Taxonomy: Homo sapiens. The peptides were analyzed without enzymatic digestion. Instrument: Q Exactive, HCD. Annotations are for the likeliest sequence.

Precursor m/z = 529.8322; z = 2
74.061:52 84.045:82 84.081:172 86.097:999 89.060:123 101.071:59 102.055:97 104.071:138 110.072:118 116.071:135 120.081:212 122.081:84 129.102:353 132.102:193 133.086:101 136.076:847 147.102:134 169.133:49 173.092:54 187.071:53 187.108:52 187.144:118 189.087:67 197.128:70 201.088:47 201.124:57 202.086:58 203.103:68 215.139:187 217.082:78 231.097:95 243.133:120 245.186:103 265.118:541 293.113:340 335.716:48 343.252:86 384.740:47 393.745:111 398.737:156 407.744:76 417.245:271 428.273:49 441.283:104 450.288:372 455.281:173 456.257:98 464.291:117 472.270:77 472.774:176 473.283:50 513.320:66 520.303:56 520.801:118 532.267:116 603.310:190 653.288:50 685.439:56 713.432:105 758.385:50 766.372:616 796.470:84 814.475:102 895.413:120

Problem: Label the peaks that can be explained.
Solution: imm L/I at 86.10; y1 at 132.10; b8-H2O²⁺ at 455.28; imm K-NH3 at 84.08; b7-H2O²⁺ at 398.74; b8²⁺ at 464.29; b6 at 713.43; y2 at 245.19; b7 at 814.48; imm E at 102.06; b7-H2O at 796.47; imm E-H2O at 84.05; b7²⁺ at 407.74; b4 at 513.32; a6 at 685.44; imm T at 74.06

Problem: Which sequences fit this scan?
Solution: REVKSITII
P(correct): 0.85
Also possible: TAGRLTITII (0.10)

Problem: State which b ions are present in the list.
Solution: b4, b6, b7 and b8.

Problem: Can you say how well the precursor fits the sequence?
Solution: Taking 529.8320 as the calculated m/z, the error equals +0.3 ppm.

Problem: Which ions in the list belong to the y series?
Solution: y1 and y2.

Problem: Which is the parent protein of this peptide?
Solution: Apoptosis-inducing factor 1, mitochondrial (AIFM1, O95831), residues 298 to 306.